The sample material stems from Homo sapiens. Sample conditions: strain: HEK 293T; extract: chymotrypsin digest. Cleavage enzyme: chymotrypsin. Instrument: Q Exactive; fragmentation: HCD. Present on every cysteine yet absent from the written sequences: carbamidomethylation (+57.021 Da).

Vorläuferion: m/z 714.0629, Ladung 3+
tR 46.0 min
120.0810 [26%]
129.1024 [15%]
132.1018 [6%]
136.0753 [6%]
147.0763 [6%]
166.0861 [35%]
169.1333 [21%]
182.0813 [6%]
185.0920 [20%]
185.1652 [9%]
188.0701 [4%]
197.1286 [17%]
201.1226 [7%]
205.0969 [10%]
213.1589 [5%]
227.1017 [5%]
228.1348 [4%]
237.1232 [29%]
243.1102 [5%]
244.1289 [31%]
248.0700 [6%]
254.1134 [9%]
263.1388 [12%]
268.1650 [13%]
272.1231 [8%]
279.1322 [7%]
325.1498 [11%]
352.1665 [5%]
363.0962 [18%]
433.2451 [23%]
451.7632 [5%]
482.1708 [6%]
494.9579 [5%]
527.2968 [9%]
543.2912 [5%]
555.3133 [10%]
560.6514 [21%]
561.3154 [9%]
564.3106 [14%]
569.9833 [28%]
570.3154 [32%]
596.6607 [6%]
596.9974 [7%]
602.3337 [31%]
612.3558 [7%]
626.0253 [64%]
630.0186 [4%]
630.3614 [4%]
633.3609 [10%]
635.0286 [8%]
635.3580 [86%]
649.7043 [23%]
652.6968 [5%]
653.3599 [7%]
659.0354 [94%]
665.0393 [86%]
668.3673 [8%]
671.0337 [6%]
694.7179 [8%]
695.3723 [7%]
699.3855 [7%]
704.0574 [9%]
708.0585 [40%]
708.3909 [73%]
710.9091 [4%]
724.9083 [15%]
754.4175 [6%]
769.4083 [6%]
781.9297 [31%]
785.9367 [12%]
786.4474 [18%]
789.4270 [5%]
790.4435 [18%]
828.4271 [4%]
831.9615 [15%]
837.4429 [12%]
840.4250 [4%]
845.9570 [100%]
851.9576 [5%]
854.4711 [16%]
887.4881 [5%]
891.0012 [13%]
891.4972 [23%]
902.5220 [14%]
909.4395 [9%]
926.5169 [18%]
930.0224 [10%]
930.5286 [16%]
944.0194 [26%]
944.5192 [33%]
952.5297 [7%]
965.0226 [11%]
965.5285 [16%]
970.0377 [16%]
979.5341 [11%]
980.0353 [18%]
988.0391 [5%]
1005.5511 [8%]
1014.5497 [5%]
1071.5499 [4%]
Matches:
  (ac)-AASAARGAAALRRSINQPVAF 99%
Calculated mass: 2139.1661 Da; Precursor mass error: +0.4 ppm; Intensity explained: 44%; Backbone bonds with an ion: 10 of 20; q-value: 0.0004; Species: Homo sapiens; Residues the ladder does not order: A1-A2, A4-R6, G7-A10, L11-R12, S14-N16, P18-V19
Fragment matches:
120.0810	immonium F
166.0861	y1
185.0920	b2
237.1232	y2
244.1289	a3
254.1134	b3-H2O
268.1650	int. PVA
272.1231	b3
325.1498	b4-H2O
433.2451	y4
555.3133	b12²⁺
633.3609	b13²⁺
652.6968	y19³⁺
668.3673	b14-NH3²⁺
708.0585	precursor-H2O³⁺
708.3909	precursor-NH3³⁺
724.9083	b15-NH3²⁺
781.9297	b16-NH3²⁺
785.9367	y15²⁺
790.4435	b16²⁺
840.4250	b10
845.9570	b17-NH3²⁺
854.4711	b17²⁺
891.0012	y17-NH3²⁺
891.4972	y17-NH3²⁺ 13C
926.5169	y18-NH3²⁺
944.0194	b19-NH3²⁺
944.5192	b19-NH3²⁺ 13C
952.5297	b19²⁺
970.0377	y19-NH3²⁺
979.5341	b20-NH3²⁺
980.0353	b20-NH3²⁺ 13C
988.0391	b20²⁺
1005.5511	y20-NH3²⁺
1014.5497	y9-NH3